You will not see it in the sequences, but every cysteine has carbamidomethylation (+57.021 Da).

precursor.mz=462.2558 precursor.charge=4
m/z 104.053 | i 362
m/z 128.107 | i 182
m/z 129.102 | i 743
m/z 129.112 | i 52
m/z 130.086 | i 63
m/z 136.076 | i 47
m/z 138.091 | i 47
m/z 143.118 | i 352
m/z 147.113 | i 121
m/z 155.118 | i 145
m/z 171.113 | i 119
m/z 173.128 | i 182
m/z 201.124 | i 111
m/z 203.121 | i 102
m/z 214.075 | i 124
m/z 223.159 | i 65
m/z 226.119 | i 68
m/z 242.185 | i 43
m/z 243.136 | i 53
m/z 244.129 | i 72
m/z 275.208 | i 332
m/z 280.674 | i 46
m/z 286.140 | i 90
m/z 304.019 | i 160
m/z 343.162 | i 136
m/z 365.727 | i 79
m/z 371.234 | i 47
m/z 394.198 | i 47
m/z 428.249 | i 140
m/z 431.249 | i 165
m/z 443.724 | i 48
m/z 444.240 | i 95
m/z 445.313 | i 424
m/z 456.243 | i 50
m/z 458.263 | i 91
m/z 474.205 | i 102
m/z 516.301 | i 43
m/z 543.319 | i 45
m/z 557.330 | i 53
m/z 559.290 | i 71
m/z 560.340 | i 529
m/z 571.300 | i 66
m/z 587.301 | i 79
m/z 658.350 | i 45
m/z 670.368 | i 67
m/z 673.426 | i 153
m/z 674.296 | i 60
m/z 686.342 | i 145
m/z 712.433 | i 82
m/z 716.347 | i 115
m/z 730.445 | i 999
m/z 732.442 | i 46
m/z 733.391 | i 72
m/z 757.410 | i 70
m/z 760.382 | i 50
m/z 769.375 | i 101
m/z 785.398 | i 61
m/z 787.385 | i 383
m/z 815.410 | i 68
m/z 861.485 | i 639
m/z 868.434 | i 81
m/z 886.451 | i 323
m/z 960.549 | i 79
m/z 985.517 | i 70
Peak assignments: 730.445 y7 | 129.102 y1-H2O | 861.485 y8 | 560.340 y5 | 445.313 y4 | 104.053 M immonium | 143.118 internal-AV-CO | 275.208 y2 | 886.451 b8 | 173.128 a2 | 431.249 y8^2+ | 673.426 y6 | 343.162 internal-GIDG | 147.113 y1 | 171.113 internal-AV | 201.124 b2 | 444.240 b4 | 458.263 internal-TDKI | 286.140 internal-GID | 712.433 y7-H2O | 868.434 b8-H2O | 365.727 y7^2+ | 587.301 b11^2+ | 960.549 y9 | 244.129 internal-DK | 757.410 y14-NH3^2+ | 985.517 b9 | 815.410 b7 | 223.159 y4^2+ | 130.086 y1-NH3 | 557.330 b5 | 243.136 internal-IE | 443.724 b8^2+ | 280.674 y5^2+ | 543.319 y5-NH3 | 516.301 y10^2+ | 242.185 internal-KI
Best match: VTDKIEEAVMGIDGIKK (99%)
Modifications: none; Chemical formula: C80H140N20O27S; Calculated monoisotopic mass: 1844.9918 Da; Precursor mass error: +1.3 ppm; Explained intensity: 73%; Backbone bonds with an ion: 12 of 16; From protein: Acriflavine resistance protein (HCBAA847_0630, A0AAI8QGE3); Species: Helicobacter cinaedi; Precursor neutral mass: 1844.994 Da

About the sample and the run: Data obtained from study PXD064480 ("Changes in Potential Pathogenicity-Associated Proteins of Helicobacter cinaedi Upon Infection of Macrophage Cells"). The sample originates from Helicobacter cinaedi CCUG 18818 = ATCC BAA-847. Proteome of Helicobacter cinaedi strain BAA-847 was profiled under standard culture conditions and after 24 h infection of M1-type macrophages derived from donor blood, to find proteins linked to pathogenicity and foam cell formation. Recorded for this sample: strain: ATCC BAA-847. The digesting enzyme was trypsin. Measurements were performed with Q Exactive HF as the instrument.